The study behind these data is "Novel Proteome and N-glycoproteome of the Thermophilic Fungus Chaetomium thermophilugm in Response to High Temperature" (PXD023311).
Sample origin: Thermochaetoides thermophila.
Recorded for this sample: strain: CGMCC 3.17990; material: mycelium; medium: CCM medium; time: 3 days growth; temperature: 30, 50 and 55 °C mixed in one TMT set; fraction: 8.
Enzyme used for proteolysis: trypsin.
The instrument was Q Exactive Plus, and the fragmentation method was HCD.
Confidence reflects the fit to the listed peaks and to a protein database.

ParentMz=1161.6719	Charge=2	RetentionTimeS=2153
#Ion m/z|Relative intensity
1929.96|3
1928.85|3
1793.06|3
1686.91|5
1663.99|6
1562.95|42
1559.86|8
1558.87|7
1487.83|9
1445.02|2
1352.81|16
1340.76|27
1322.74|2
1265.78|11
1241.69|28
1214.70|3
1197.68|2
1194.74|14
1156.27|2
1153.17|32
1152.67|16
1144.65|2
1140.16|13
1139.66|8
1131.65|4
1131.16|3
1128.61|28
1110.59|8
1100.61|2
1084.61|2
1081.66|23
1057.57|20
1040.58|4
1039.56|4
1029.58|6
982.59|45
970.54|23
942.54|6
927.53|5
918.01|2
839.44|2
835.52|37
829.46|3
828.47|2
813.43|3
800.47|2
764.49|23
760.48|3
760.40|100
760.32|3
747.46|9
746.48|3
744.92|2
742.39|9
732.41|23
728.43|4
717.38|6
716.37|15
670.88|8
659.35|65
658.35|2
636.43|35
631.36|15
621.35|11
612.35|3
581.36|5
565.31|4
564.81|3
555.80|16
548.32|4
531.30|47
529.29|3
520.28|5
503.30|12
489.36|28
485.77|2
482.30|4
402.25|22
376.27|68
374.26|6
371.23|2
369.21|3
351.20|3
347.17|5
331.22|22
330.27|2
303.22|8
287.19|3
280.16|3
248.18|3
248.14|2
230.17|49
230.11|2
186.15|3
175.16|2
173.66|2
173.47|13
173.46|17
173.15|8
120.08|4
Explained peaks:
376.27: y1 +K[TMT6plex]
489.36: y2 +I
636.43: y3 +F
764.49: y4 +Q
835.52: y5 +A
982.59: y6 +F
1081.66: y7 +V
1194.74: y8 +L
1265.78: y9 +A
1352.81: y10 +S
1562.95: y12 +PL
1663.99: y13 +T
331.22: b1 +[TMT6plex]-T
402.25: b2 +A
531.30: b3 +E
659.35: b4 +Q
760.40: b5 +T
970.54: b7 +PL
1057.57: b8 +S
1128.61: b9 +A
1241.69: b10 +L
1340.76: b11 +V
1487.83: b12 +F
1558.87: b13 +A
1686.91: b14 +Q
746.48: y4-18
747.46: y4-17
742.39: b5-18
839.44: b6-18
1039.56: b8-18
1110.59: b9-18
1322.74: b11-18
303.22: a1
374.26: a2
503.30: a3
631.36: a4
732.41: a5
942.54: a7
1029.58: a8
1100.61: a9
1152.67: prec-18^2
1153.17: prec-17^2
230.11: int. QT
347.17: int. FAQ
369.21: int. PLSA
371.23: int. SALV
482.30: int. PLSAL
581.36: int. PLSALV
120.08: F immonium
230.17: tag ion
1559.86: b13 13C
Rank 1: [TMT6plex]-TAEQTPLSALVFAQFIK[TMT6plex] (firm)
Modified residues: a TMT 6/10/11-plex tag on the N-terminus and a TMT 6/10/11-plex tag on K17
Elemental formula: C103[13C]8H178N22[15N]2O29
Intensity explained: 82%
Bonds covered: 15 of 16
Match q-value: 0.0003
Source protein: aldehyde dehydrogenase (NAD(+)) (CTHT_0006570, G0RYG1)
Measured neutral mass: 2321.329 Da
Stretches of unproven order: P6-L7